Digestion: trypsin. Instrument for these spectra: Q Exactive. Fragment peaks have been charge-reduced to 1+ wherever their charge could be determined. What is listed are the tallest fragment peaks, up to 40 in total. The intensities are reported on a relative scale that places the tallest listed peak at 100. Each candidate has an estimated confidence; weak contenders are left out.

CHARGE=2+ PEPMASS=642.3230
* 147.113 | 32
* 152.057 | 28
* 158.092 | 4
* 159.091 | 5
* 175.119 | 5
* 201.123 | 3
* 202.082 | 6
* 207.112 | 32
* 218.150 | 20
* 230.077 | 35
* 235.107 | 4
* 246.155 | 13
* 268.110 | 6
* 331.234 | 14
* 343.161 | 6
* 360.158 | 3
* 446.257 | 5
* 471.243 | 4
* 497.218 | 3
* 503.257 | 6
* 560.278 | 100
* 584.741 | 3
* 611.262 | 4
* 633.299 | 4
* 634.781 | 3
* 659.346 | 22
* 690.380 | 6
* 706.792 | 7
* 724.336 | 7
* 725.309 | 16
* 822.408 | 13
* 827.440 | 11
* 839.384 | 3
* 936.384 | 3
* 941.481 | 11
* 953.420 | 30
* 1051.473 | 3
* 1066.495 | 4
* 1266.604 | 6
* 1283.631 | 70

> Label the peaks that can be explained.
| m/z | ion |
|---|---|
| 147.113 | y1 +K |
| 218.150 | y2 +A |
| 331.234 | y3 +I |
| 446.257 | y4 +D |
| 690.380 | y6 +MI |
| 827.440 | y7 +H |
| 941.481 | y8 +N |
| 471.243 | y8²⁺ |
| 230.077 | b2 +ND |
| 343.161 | b3 +I |
| 725.309 | b6 +NHM |
| 953.420 | b8 +ID |
| 1066.495 | b9 +I |
| 201.123 | y2-NH3 |
| 936.384 | b8-NH3 |
| 202.082 | a2 |
| 360.158 | int. MID |
| 497.218 | int. HMID |

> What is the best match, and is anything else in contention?
NDINHMIDIAK
Estimated probability: 99%

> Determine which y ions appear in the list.
y1, y2, y3, y4, y6, y7 and y8.

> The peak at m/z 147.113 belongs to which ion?
For m/z 147.113, the assignment is y1: the last residue (K), charge 1+.

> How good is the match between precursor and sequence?
By calculation the m/z is 642.3243, which means an error of -2.0 ppm.

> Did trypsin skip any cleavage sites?
Zero missed sites.